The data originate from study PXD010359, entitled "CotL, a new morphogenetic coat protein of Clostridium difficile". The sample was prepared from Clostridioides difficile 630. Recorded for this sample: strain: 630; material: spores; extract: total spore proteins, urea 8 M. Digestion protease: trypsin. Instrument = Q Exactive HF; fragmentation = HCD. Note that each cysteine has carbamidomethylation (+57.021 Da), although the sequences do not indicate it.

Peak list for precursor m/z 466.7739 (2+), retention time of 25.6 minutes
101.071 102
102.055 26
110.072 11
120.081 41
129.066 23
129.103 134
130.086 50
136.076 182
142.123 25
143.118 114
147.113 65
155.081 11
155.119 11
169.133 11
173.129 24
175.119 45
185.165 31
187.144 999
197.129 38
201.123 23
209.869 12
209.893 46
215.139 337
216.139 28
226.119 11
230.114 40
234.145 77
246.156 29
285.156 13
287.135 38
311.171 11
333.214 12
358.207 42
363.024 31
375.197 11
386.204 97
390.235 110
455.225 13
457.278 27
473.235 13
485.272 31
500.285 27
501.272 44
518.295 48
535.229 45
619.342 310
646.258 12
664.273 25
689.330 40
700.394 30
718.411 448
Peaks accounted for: Imm-Q 101.071; y(1)-H2O 129.103; y(1)-NH3 130.086; y(1) 147.113; int. VT-CO 173.129; a(2) 187.144; b(2)-H2O 197.129; int. VT 201.123; b(2) 215.139; int. TQ 230.114; y(2) 234.145; int. QGV 285.156; int. TQG 287.135; y(3) 333.214; int. VTQG 386.204; y(4) 390.235; y(5)-H2O 500.285; y(5)-NH3 501.272; y(5) 518.295; y(6) 619.342; y(7)-H2O 700.394; y(7) 718.411
Leading candidate: TLVTQGVSK - 99%
Elemental formula: C40H73N11O14
Calculated monoisotopic mass: 931.5338 Da
Precursor mass error: -0.6 ppm
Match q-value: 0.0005